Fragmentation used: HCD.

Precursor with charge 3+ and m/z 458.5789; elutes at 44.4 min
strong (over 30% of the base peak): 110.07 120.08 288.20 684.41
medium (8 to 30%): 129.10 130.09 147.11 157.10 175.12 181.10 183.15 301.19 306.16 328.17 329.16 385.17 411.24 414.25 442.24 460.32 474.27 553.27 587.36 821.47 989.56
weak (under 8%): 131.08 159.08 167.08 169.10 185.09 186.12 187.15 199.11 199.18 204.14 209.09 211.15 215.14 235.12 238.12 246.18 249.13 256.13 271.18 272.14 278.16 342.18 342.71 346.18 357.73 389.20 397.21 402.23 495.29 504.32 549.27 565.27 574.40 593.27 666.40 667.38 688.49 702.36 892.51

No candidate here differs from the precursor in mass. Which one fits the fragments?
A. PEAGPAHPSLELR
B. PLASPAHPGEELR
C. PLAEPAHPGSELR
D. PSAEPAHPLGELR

D, which is PSAEPAHPLGELR.

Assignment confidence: firm
What each peak is:
684.41 y6
110.07 imm H
288.20 y2
474.27 y4
587.36 y5
989.56 y9
183.15 internal PL-CO
175.12 y1
385.17 b4
157.10 a2
821.47 y7
306.16 internal PAH
411.24 y7++
553.27 b6
159.08 internal SA
238.12 b3-H2O
185.09 b2
342.71 y6++
211.15 internal PL
167.08 b2-H2O
667.38 y6-NH3
495.29 y9++
397.21 internal PLGE
131.08 internal SA-CO
666.40 y6-H2O
402.23 y7-H2O++
892.51 y8
256.13 b3
235.12 internal HP
271.18 y2-NH3
169.10 internal PA